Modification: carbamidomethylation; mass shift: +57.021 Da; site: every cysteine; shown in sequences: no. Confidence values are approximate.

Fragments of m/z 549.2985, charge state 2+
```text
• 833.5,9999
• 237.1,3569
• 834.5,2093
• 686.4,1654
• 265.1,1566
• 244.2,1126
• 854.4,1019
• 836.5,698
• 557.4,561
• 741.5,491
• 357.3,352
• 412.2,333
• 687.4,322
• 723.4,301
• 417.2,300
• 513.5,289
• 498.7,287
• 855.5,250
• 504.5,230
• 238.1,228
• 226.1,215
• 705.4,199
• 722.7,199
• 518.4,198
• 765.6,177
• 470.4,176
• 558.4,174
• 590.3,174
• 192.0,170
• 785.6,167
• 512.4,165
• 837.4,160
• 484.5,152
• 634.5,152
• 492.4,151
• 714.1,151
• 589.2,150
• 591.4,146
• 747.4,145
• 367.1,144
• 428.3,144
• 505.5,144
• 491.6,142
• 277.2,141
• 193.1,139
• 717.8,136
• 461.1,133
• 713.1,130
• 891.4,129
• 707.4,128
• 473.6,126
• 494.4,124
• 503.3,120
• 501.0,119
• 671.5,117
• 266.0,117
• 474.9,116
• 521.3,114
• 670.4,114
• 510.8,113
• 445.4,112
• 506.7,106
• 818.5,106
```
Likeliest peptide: TYFESLIPK (secure, 99%)
Modifications: none | Elemental formula: C53H80N10O15 | Monoisotopic mass: 1096.5805 Da | Error: +1.8 ppm | Intensity explained: 80% | Cleavages seen: 6 of 8 | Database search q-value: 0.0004 | Observed mass: 1096.582 Da | Stretches of unproven order: S5-L6, P8-K9
Peak assignments: 226.1 (y2-18); 237.1 (a2); 244.2 (y2); 265.1 (b2); 357.3 (y3); 412.2 (b3); 417.2 (y7^2); 498.7 (y8^2); 557.4 (y5); 558.4 (y5 iso1); 686.4 (y6); 687.4 (y6 iso1); 723.4 (b6-18); 741.5 (b6); 833.5 (y7); 834.5 (y7 iso1); 836.5 (b7-18); 837.4 (b7-18 iso1); 854.4 (b7); 855.5 (b7 iso1)

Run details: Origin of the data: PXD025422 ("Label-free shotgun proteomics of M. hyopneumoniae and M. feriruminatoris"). Species listed for the study: Mesomycoplasma hyopneumoniae 232 and Mycoplasma feriruminatoris. Sample conditions: strain: 232; material: cells; medium: Hayflick medium without glucose with 0.5% sodium pyruvate; time: 48 h growth. The protease used was trypsin. Fragmentation: CID; instrument: LTQ Orbitrap Velos. Fragment tolerance: 0.5 m/z.